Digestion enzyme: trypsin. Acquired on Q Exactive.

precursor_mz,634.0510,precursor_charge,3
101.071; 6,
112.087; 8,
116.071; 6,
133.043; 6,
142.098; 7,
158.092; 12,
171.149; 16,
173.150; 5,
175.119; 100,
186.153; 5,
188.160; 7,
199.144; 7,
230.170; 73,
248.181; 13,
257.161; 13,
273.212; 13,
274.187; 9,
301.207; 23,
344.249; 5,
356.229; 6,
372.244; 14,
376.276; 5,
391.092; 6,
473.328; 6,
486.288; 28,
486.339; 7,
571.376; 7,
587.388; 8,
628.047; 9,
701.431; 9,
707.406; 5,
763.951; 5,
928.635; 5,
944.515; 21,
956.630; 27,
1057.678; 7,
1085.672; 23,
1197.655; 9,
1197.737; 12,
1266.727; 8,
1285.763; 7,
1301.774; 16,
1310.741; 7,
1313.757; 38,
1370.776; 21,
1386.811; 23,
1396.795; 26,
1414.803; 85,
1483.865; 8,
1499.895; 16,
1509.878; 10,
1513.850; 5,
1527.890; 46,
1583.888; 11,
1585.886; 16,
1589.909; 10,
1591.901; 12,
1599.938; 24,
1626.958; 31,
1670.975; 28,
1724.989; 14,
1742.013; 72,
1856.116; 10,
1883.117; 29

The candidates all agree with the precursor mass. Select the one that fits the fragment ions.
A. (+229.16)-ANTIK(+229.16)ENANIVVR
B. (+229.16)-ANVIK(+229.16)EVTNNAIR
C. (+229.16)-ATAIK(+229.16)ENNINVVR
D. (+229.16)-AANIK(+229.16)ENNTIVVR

Answer: D ((+229.16)-AANIK(+229.16)ENNTIVVR).

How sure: 0.99
Ions assigned:
R-NH3 immonium: 112.087
y1-NH3: 158.092
internal VV-CO: 171.149
y1: 175.119
internal VV: 199.144
tag ion: 230.170
y2-NH3: 257.161
a1: 273.212
y2: 274.187
b1: 301.207
a2: 344.249
y3-NH3: 356.229
b2: 372.244
b3: 486.288
y4: 486.339
y5: 587.388
p-H2O 3+: 628.047
y6: 701.431
a5: 928.635
y8: 944.515
b5: 956.630
a6: 1057.678
b6: 1085.672
a8: 1285.763
y9: 1301.774
b8: 1313.757
a9: 1386.811
b9-H2O: 1396.795
b9: 1414.803
a10: 1499.895
b10-H2O: 1509.878
b10: 1527.890
y12: 1599.938
b11: 1626.958